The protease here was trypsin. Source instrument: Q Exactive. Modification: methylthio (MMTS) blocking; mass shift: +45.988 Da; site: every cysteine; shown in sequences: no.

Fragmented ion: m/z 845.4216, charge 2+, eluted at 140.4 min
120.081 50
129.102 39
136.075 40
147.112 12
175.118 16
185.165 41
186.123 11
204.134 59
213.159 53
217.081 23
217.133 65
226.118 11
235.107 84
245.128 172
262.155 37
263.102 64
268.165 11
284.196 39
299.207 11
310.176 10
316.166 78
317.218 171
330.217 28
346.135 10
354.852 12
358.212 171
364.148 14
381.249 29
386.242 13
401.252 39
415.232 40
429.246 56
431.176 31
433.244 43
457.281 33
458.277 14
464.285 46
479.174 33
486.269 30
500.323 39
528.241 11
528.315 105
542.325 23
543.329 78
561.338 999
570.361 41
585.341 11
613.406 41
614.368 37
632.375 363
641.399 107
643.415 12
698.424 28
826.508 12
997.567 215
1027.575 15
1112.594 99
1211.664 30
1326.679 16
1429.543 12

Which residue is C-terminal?
The residue is arginine (R).

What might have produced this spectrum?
{"DFTDVDPQEIELIR": 0.99}

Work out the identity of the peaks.
  175.12 y1
  643.42 y5
  997.57 y8
  1112.59 y9
  1211.66 y10
  1326.68 y11
  263.10 b2
  364.15 b3
  479.17 b4
  346.14 b3-18
  235.11 a2
  120.08 F immonium

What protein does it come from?
ATP-dependent helicase HRQ1 (HRQ1, Q05549), residues 811 to 824.

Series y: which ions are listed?
y1, y5, y8, y9, y10 and y11.

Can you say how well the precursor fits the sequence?
Taking 845.4201 as the calculated m/z, the error equals +1.7 ppm.

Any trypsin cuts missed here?
It has none.